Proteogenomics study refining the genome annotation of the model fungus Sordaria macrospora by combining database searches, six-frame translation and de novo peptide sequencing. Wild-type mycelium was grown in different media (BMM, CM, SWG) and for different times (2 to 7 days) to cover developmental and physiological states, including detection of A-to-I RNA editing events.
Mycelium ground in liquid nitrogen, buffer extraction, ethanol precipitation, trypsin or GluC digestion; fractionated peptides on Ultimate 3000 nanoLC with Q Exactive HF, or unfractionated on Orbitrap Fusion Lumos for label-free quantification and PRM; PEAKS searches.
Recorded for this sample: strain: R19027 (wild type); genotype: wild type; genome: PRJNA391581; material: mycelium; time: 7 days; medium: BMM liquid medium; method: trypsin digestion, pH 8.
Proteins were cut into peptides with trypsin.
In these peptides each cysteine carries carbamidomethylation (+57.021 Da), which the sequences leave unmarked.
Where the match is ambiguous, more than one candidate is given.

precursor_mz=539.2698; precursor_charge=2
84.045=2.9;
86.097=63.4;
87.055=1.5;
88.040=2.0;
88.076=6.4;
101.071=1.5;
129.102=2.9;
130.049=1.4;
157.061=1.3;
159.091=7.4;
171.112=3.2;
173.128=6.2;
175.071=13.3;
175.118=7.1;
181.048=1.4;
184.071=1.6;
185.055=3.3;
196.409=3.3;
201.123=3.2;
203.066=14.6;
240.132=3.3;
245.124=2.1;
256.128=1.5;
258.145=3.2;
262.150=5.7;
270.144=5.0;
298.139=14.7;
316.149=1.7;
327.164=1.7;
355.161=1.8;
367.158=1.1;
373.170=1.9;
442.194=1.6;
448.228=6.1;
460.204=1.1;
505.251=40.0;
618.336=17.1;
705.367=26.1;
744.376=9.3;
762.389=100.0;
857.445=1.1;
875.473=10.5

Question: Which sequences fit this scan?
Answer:
1) DSLGSLGWSR	99%

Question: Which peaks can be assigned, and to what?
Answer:
  762.389 y7
  86.097 immonium L/I
  505.251 y4
  705.367 y6
  618.336 y5
  298.139 b3-18
  203.066 b2
  175.071 a2
  875.473 y8
  744.376 y7-18
  159.091 immonium W
  175.118 y1
  173.128 int. SL-28
  448.228 y3
  262.150 y2
  240.132 int. SLG-18
  185.055 b2-18
  258.145 int. SLG
  201.123 int. SL
  171.112 int. LG
  245.124 y2-17
  88.040 a1
  373.170 b4
  355.161 b4-18
  316.149 b3
  442.194 b5-18
  460.204 b5

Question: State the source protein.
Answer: Protein transport protein SFT2 (SMACR_04295, A0A8S9A555), residues 8 to 17.